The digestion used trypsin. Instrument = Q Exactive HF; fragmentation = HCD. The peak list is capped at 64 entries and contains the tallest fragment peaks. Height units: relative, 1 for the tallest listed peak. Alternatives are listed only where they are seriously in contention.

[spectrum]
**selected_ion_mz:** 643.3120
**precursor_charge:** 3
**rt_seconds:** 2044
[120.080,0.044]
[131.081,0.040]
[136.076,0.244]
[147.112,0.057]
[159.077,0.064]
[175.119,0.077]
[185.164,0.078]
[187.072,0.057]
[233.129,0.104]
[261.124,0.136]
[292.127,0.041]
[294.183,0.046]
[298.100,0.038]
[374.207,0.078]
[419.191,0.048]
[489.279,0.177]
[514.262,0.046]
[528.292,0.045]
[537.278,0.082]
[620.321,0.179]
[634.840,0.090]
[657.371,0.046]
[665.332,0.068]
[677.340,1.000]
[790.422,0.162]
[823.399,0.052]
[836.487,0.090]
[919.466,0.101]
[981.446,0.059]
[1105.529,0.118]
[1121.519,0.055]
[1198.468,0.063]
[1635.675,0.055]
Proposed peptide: GTPYIYQGEEIGMTNVR
Match confidence: 99%
Alternative assignments: none
Error: -0.2 ppm
Backbone bonds with an ion: 9 of 16
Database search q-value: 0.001
Observed mass: 1926.914 Da
Labelled peaks:
  131.081 a2+
  136.076 Imm-Y
  159.077 b2+
  175.119 y1+
  187.072 GE internal
  233.129 PY-CO internal
  261.124 PY internal
  292.127 YQ internal
  374.207 PYI internal
  419.191 b4+
  489.279 y4+
  514.262 b5-H2O+
  620.321 y5+
  665.332 PYIYQ internal
  677.340 y6+
  790.422 y7+
  823.399 b7+
  919.466 y8+
  1105.529 y10+